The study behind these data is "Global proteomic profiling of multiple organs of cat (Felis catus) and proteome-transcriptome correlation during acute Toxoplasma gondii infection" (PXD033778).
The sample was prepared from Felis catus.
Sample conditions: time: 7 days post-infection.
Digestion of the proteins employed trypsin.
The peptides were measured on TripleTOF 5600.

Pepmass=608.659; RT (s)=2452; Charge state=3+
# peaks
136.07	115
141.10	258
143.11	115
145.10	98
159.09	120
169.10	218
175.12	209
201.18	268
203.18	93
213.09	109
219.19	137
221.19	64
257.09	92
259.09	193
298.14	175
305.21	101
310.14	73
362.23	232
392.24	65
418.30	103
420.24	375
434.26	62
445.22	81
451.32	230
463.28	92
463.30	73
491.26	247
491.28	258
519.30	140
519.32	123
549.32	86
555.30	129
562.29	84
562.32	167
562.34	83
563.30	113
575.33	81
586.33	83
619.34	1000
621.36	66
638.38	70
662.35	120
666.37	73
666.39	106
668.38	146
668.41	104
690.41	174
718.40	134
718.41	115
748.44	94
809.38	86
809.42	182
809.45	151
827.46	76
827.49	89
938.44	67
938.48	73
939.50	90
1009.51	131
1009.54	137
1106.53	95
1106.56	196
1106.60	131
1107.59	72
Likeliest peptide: (itraq8)-GEAGVPAEFSIWTR (prob. 99%)
Explained intensity: 37%; Bond coverage: 11 of 13; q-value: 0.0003; Source protein: Calponin-homology (CH) domain-containing protein (FLNB, A0ABI7YC43); Position in protein: 2237-2250; Organism: Felis catus
Peak labels: 175.12 = y(1) | 298.14 = int(PAE) | 305.21 = cleaved tag | 362.23 = b(1) | 445.22 = y(3)-NH3 | 463.28 = a(2) | 491.28 = b(2) | 562.32 = b(3) | 575.33 = y(4) | 619.34 = b(4) | 662.35 = y(5) | 690.41 = a(5) | 718.40 = b(5) | 809.42 = y(6) | 938.48 = y(7) | 1009.51 = y(8) | 1106.56 = y(9)